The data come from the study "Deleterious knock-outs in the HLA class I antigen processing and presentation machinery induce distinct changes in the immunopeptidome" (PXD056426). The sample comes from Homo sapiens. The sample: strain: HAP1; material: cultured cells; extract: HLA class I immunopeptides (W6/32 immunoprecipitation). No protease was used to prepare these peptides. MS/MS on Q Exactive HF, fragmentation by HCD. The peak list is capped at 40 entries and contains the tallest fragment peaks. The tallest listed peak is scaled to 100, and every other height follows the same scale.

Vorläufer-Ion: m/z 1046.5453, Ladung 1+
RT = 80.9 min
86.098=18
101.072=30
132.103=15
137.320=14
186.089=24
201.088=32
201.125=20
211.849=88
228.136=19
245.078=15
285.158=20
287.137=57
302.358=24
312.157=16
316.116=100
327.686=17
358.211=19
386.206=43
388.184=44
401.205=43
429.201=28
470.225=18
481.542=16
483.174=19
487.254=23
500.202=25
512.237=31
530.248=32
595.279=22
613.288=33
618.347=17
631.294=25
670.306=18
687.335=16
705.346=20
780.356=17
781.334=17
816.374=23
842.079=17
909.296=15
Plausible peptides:
1) AEDITTGQVL: 99%
Elemental formula: C44H75N11O18 | Monoisotopic mass: 1045.5292 Da | Source protein: Nuclear pore membrane glycoprotein 210 (NUP210, Q8TEM1) | Neutral mass: 1045.538 Da | Stretches of unproven order: A1-E2, G7-Q8
Peaks accounted for:
m/z 86.098: immonium L/I
m/z 101.072: immonium Q
m/z 132.103: y1
m/z 201.088: b2
m/z 285.158: internal GQV
m/z 287.137: internal TGQ
m/z 316.116: b3
m/z 386.206: internal TGQV
m/z 388.184: internal TTGQ
m/z 401.205: a4
m/z 429.201: b4
m/z 512.237: b5-H2O
m/z 530.248: b5
m/z 613.288: b6-H2O
m/z 618.347: y6
m/z 631.294: b6
m/z 670.306: b7-H2O
m/z 816.374: b8